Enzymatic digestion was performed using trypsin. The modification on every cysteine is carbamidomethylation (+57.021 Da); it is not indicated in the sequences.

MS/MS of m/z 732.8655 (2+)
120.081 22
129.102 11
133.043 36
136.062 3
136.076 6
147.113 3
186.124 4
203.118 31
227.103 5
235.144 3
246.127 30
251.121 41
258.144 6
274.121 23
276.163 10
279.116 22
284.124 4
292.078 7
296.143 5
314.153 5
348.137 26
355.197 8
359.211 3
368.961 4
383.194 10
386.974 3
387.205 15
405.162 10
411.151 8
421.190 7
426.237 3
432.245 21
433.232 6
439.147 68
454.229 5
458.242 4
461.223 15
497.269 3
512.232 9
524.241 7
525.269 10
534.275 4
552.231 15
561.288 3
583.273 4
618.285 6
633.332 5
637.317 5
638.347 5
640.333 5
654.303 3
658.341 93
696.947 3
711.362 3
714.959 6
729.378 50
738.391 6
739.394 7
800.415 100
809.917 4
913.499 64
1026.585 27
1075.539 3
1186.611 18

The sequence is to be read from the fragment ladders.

The precursor, m/z 732.8655 with charge state 2+, has neutral mass 1463.716 Da.

Series: y; read from: C-terminus; start: water plus a proton (19.018):
y1 147.113: +128.095 = K
y(n) 432.245: +285.132 = a gap, perhaps E + R, or V + W
y(n) 561.288: +129.043 = E
y(n) 658.341: +97.053 = P
y(n) 729.378: +71.037 = A
y(n) 800.415: +71.037 = A
y(n) 913.499: +113.084 = L/I
y(n) 1026.585: +113.086 = L/I
y(n) 1186.611: +160.026 = C(+57.02)
From the final y ion to the full peptide (MH+): 278.11 = a gap, perhaps F + M

We read the b series from the N-terminus, starting from a proton (1.007):
b2 279.116: +278.109 = a gap, perhaps D + Y, or F + M
b3 439.147: +160.031 = C(+57.02)
b4 552.231: +113.084 = L/I

These steps get as far as {278.109}CLLAAPE{285.132}K, leaving the gaps open. L stands for leucine or isoleucine, which have the same mass.

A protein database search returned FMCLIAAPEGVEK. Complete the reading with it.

278.109: FM, 278.109 by calculation
285.132: GVE, 285.132 by calculation
The peptide's calculated mass is 1463.715 Da.

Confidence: near certain
Annotation: 147.113 y1; 432.245 y4; 561.288 y5; 658.341 y6; 729.378 y7; 800.415 y8; 913.499 y9; 1026.585 y10; 1186.611 y11; 279.116 b2; 439.147 b3; 552.231 b4; 129.102 y1-H2O; 258.144 y2-H2O; 640.333 y6-H2O; 711.362 y7-H2O; 251.121 a2; 411.151 a3; 227.103 internal PE; 246.127 internal CL-CO; 274.121 internal CL; 284.124 internal PEG; 292.078 internal MC; 383.194 internal PEGV; 387.205 internal CLI; 405.162 internal MCL; 458.242 internal CLIA; 512.232 internal PEGVE; 120.081 imm F; 133.043 imm C(cam)